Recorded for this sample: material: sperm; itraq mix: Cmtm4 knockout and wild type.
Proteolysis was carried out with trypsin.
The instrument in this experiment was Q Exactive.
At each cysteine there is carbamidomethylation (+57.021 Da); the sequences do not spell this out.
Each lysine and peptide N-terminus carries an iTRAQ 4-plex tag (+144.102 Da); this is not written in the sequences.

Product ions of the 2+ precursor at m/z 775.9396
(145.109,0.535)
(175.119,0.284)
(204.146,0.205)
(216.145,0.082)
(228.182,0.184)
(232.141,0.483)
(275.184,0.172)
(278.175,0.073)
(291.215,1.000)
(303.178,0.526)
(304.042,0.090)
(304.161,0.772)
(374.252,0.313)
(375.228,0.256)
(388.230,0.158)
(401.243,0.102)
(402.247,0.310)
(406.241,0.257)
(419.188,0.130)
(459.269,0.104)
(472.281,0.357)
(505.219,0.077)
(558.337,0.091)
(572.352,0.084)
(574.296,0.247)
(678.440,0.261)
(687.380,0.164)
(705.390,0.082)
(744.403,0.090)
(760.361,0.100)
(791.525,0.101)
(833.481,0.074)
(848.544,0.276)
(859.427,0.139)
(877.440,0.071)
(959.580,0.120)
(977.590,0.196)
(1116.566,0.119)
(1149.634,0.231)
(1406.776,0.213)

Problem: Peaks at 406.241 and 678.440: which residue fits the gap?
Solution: The separation is 272.199, consistent with lysine (K) with an iTRAQ 4-plex tag at residue mass 272.197.

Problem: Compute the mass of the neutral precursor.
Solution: 1549.865 Da. Working: subtract the proton mass 1.00728 from the m/z, then multiply by 2.

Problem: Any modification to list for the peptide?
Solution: Nope.

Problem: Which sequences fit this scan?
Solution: SAVGDEGLKDK (confidence 99%)

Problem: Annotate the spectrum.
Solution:
145.109: cleaved tag
204.146: a1+
232.141: b1+
275.184: a2+
291.215: y1+
303.178: b2+
374.252: a3+
388.230: y2-H2O+
402.247: b3+
406.241: y2+
459.269: b4+
558.337: internal GLKD
572.352: internal EGLK
574.296: b5+
678.440: y3+
760.361: b7+
791.525: y4+
848.544: y5+
959.580: y6-H2O+
977.590: y6+
1149.634: y8+